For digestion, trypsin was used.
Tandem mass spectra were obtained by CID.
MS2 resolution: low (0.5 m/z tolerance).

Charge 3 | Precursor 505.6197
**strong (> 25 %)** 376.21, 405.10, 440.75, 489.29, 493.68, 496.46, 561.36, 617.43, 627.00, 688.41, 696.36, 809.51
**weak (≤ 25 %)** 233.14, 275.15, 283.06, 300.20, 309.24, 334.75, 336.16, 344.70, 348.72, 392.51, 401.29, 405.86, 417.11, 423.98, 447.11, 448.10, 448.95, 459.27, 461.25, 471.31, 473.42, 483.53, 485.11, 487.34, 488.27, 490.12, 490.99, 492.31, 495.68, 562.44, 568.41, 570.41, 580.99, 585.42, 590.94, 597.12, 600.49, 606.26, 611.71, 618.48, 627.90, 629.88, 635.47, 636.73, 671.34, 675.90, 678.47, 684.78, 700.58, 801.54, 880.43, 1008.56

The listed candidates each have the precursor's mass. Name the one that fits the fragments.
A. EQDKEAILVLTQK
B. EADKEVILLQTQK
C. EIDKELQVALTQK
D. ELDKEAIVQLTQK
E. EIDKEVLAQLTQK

(E)
Matched b and y fragment ions: 6 for A, 8 for B, 6 for C, 8 for D and 12 for E.

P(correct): 0.99
Interpreted peaks: 275.15 (y2), 309.24 (y5++), 344.70 (y6++), 376.21 (y3), 401.29 (y7++), 440.75 (b8-H2O++), 471.31 (y4-H2O), 489.29 (y4), 490.12 (y4 iso1), 561.36 (b10-H2O++), 570.41 (b10++ or y10-H2O++), 617.43 (y5), 618.48 (y5 iso1), 636.73 (y11++), 671.34 (y6-NH3), 675.90 (b12-H2O++), 688.41 (y6), 801.54 (y7), 880.43 (b8-H2O), 1008.56 (b9-H2O)